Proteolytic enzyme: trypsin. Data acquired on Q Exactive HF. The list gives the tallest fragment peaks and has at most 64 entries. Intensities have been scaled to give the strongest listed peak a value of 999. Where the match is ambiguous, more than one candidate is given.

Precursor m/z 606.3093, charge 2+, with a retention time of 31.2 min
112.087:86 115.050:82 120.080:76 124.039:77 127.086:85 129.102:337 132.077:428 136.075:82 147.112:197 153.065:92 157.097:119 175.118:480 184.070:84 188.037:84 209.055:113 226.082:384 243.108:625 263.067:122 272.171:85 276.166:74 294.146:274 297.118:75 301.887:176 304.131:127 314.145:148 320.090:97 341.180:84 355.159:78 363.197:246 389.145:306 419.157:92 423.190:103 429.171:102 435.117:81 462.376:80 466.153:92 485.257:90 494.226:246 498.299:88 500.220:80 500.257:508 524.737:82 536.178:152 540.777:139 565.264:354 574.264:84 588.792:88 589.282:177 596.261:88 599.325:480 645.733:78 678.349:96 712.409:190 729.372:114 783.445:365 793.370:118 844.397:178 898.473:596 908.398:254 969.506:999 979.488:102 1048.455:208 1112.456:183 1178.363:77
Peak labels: no ion series assigned
Call: unassigned